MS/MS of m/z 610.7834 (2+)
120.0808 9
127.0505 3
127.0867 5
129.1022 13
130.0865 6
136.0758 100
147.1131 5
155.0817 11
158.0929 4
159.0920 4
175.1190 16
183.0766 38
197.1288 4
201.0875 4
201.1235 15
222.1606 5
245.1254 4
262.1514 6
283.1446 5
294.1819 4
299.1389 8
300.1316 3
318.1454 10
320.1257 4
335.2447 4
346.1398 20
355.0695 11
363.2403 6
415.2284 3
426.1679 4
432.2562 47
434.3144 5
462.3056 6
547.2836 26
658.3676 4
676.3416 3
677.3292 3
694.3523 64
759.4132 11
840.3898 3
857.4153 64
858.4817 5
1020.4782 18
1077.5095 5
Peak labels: {"y1 +R": 175.1190, "y2 +S": 262.1514, "y4 +GI": 432.2562, "y5 +D": 547.2836, "y6 +F": 694.3523, "y7 +Y": 857.4153, "y8 +Y": 1020.4782, "y9 +G": 1077.5095, "b2 +[Acetyl]-TG": 201.0875, "y1-17": 158.0929, "y2-17": 245.1254, "y4-17": 415.2284, "y6-18": 676.3416, "y6-17": 677.3292, "y7-17": 840.3898, "b2-18": 183.0766, "b3-18": 346.1398, "int IS": 201.1235, "int FDG": 320.1257, "int YFD": 426.1679, "immonium F": 120.0808, "immonium Y": 136.0758}
Peptide: [Acetyl]-TGYYFDGISR
Reliability: near certain
Mods: acetylation on the N-terminus
Chemical formula: C56H77N13O18
Monoisotopic mass: 1219.5510 Da
Explained intensity: 77%
Protein: Fibulin-1 (FBLN1, P23142)
Location: 386-395
Protein's organism: Homo sapiens
Observed mass: 1219.552 Da
Residues the ladder does not order: G7-I8

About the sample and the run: Biological source: Homo sapiens. Sample conditions: clinical group: histologically normal; time: adult; material: prostate; extract: SDS-PAGE gel protein fractionation; method: gel fractionation, LTQ Orbitrap Elite; fraction: 10. Digest: trypsin. Fragmentation technique: HCD.